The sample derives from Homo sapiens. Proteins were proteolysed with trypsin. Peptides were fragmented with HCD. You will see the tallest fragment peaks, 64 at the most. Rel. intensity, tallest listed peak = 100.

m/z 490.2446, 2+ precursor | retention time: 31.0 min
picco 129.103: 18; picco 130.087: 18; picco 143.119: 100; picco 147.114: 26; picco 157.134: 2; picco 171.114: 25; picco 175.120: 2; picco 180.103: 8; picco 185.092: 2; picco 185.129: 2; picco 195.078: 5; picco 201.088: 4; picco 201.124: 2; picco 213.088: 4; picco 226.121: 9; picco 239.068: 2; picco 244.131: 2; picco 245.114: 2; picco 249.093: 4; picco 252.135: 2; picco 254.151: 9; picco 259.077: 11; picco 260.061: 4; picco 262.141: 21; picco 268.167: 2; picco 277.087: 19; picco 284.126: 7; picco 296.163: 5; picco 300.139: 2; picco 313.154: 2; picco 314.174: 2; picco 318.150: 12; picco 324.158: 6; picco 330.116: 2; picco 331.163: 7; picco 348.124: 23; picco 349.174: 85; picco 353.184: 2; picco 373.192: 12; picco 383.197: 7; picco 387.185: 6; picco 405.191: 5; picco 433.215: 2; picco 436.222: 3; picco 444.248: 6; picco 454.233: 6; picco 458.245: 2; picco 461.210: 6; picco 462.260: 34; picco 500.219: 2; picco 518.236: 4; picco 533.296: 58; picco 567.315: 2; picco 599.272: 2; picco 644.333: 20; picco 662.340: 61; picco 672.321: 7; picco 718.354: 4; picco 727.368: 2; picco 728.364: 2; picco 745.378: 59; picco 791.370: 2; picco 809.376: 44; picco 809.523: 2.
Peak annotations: {"a2": 143.119, "y3": 349.174, "y6": 662.340, "y7-CH4SO": 745.378, "y5": 533.296, "y7": 809.376, "y4": 462.260, "y1": 147.114, "b2": 171.114, "int. M(ox)EA": 348.124, "y2": 262.141, "y6-H2O": 644.333, "int. M(ox)E": 277.087, "y1-H2O": 129.103, "y1-NH3": 130.087, "y7-CH4SO(2+)": 373.192, "b3": 318.150, "int. M(ox)E-H2O": 259.077, "b3-CH4SO": 254.151, "b4-CH4SO": 383.197, "y3-H2O": 331.163, "int. LM(ox)EA": 461.210, "y4-H2O": 444.248, "b5-CH4SO": 454.233, "int. EAI-H2O": 296.163, "y7(2+)": 405.191, "b7": 718.354, "int. M(ox)E-CO": 249.093, "b5": 518.236, "int. EA": 201.088, "b5-H2O": 500.219, "b3-H2O": 300.139, "b6-CH4SO": 567.315, "int. M(ox)EA-H2O": 330.116, "y2-H2O": 244.131, "precursor-CH4SO(2+)": 458.245, "y2-NH3": 245.114, "int. EAI": 314.174, "int. AI": 185.129, "int. IS": 201.124, "int. AI-CO": 157.134, "y7-H2O": 791.370}
Shortlist:
1. GLM(ox)EAISDK | 99%
Modifications: oxidation on M3
Precursor error: +5.6 ppm
Share of listed intensity explained: 90%
Backbone bonds with an ion: 7 of 8
Protein: Grainyhead-like protein 1 homolog (GRHL1, Q9NZI5)
Position in protein: 555-563
Organism: Homo sapiens
Neutral mass: 978.475 Da
Residues the ladder does not order: G1-L2